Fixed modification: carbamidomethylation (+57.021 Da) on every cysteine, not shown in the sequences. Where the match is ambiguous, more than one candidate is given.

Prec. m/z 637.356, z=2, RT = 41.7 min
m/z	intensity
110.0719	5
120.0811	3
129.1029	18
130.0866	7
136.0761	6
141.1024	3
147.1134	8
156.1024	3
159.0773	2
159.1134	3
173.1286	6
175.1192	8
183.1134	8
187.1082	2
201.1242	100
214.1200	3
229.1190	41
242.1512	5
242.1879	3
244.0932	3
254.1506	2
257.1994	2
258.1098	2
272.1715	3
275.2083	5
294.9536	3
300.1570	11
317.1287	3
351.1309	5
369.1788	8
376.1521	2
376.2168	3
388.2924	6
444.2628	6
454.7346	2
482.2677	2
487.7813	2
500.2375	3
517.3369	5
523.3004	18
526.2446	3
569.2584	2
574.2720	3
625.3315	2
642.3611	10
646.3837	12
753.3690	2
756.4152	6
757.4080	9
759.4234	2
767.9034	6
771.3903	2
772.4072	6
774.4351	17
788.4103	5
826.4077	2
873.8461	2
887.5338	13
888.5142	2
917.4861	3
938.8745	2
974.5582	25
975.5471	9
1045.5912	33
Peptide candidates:
1. DIASLQEELKK [confident, 99%]
Modifications: none; Monoisotopic mass: 1272.6925 Da; Share of listed intensity explained: 69%; Cleavages seen: 9 of 10; Protein's organism: Homo sapiens; Precursor neutral mass: 1272.697 Da
Fragment ions: 129.1029 (y1-H2O+) | 130.0866 (y1-NH3+) | 147.1134 (y1+) | 159.0773 (internal AS) | 201.1242 (a2+) | 229.1190 (b2+) | 242.1512 (internal LQ) | 242.1879 (internal LK) | 257.1994 (y2-H2O+) | 258.1098 (internal QE) | 275.2083 (y2+) | 300.1570 (b3+) | 369.1788 (b4-H2O+) | 388.2924 (y3+) | 444.2628 (y7++) | 482.2677 (b5-H2O+) | 487.7813 (y8++) | 500.2375 (internal LQEE) | 517.3369 (y4+) | 523.3004 (y9++) | 646.3837 (y5+) | 757.4080 (y6-NH3+) | 774.4351 (y6+) | 974.5582 (y8+) | 1045.5912 (y9+)

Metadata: Taxonomy: Homo sapiens. The fragmentation method was HCD.